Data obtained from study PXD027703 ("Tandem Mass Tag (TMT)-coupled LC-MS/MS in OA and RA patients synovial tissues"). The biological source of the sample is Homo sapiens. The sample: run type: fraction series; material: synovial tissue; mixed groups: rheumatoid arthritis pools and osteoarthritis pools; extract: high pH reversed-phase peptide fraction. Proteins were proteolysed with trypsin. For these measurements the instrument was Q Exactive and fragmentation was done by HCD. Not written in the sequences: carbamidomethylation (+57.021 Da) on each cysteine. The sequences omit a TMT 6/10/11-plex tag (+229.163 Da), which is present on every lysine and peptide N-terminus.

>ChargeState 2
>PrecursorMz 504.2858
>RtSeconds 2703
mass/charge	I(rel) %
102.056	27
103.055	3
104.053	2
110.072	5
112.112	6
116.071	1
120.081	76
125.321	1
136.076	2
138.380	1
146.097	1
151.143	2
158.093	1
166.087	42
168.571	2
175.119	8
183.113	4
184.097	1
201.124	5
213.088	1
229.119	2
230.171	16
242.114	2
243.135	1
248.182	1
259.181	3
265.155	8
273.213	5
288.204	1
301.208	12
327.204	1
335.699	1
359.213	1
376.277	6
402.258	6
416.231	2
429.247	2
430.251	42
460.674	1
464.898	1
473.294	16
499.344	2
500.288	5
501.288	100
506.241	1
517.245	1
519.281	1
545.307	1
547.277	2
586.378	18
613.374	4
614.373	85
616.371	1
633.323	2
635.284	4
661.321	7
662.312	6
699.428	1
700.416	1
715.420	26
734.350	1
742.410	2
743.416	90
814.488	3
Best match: AEALEVF
ID confidence: 0.95
Precursor error: +3.2 ppm
Explained intensity: 84%
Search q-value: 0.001
Source protein: Tenascin (TNC, P24821)
Location: 2007-2013
Organism: Homo sapiens
Specificity: one end was not made by the enzyme
Peak identities: 102.056 is imm. E, 120.081 is imm. F, 166.087 is y1, 201.124 is int. EV-CO, 229.119 is int. EV, 230.171 is intact tag, 243.135 is int. LE, 265.155 is y2, 273.213 is a1, 301.208 is b1, 402.258 is a2, 430.251 is b2, 473.294 is a3, 501.288 is b3, 586.378 is a4, 614.373 is b4, 715.420 is a5, 743.416 is b5